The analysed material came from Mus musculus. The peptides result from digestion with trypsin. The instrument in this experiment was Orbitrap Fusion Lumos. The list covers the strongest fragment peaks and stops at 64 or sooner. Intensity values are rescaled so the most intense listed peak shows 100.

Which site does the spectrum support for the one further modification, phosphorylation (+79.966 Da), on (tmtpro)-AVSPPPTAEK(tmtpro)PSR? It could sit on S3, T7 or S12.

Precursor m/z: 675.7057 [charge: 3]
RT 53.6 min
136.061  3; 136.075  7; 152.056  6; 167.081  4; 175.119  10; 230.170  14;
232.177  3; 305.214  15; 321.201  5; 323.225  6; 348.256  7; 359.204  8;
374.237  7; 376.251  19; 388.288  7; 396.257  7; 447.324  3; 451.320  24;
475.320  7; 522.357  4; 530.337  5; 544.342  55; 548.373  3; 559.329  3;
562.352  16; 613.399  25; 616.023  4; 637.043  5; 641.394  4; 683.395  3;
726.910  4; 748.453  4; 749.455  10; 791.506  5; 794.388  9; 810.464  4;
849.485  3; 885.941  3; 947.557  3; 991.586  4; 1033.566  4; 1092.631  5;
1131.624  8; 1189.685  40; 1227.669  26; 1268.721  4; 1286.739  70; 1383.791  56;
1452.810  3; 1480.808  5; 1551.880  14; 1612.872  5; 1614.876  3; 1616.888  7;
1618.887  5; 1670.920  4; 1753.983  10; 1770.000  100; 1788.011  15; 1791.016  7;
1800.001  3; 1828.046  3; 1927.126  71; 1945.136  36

Result: site S3, (tmtpro)-AVS(ph)PPPTAEK(tmtpro)PSR. Checked against y8 at 1189.685, y9 at 1286.739 and y10 at 1383.791: S3 fits, no fit for T7. S3 accounts for y8 at 1189.685, y9 at 1286.739 and y10 at 1383.791, which S12 cannot do.

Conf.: 99%
Annotation: 175.119 y1 +R, 359.204 y3 +PS, 791.506 y4 +K(tmtpro), 396.257 y4++, 991.586 y6 +AE, 1092.631 y7 +T, 1189.685 y8 +P, 1286.739 y9 +P, 1383.791 y10 +P, 376.251 b1 +(tmtpro)-A, 475.320 b2 +V, 1268.721 y9-H2O, 683.395 y10-H2O++, 1452.810 y11-H3PO4, 726.910 y11-H3PO4++, 1551.880 y12-H3PO4, 544.342 b3-H3PO4, 641.394 b4-H3PO4, 348.256 a1, 447.324 a2, 305.214 whole tag